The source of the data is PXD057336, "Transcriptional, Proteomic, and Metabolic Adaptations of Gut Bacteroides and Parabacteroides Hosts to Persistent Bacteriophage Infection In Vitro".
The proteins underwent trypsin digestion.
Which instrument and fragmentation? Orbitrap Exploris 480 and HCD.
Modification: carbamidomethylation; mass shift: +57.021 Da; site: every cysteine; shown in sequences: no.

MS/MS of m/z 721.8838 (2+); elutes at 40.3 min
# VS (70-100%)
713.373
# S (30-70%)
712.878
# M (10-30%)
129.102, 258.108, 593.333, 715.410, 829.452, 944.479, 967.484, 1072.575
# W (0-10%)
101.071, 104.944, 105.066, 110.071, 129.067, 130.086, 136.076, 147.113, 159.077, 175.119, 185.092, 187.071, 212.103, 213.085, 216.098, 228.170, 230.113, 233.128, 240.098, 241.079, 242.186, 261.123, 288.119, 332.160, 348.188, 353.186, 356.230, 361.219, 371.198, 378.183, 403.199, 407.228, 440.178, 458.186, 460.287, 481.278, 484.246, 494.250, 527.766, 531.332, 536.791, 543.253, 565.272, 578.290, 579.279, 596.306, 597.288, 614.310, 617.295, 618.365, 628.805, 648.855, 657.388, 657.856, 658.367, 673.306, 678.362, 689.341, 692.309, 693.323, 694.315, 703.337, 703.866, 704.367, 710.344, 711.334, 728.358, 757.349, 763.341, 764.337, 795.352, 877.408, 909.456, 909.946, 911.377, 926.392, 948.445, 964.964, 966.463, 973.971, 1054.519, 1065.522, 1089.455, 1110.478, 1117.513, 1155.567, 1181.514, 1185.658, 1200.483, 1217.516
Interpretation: QELKDNPSAVSVR (prob. 99%)
Modifications: none
Explained intensity: 62%
Bonds covered: 9 of 12
Neutral mass: 1441.753 Da
Order taken from the database: P7-A9, S11-V12
Annotation: [(101.071, "a1"), (159.077, "SA internal"), (175.119, "y1"), (185.092, "PS internal"), (212.103, "NP internal"), (230.113, "a2"), (240.098, "b2-H2O"), (241.079, "b2-NH3"), (242.186, "LK internal"), (258.108, "b2"), (353.186, "b3-H2O"), (361.219, "y3"), (460.287, "y4"), (481.278, "b4-H2O"), (536.791, "y10++"), (593.333, "y11++"), (596.306, "b5-H2O"), (597.288, "b5-NH3"), (614.310, "b5"), (648.855, "y12-H2O++"), (657.856, "y12++"), (710.344, "b6-H2O"), (711.334, "b6-NH3"), (712.878, "prec-H2O++"), (713.373, "prec-NH3++"), (715.410, "y7"), (728.358, "b6"), (829.452, "y8"), (944.479, "y9"), (1065.522, "b10-NH3"), (1072.575, "y10"), (1185.658, "y11")]
Probable co-eluting peptide: VKQYMGEDSPYK (2+), giving y1 147.113, b2 228.170, b3 356.230, y3 407.228, y7 795.352, y8 926.392, y9 1089.455, y10 1217.516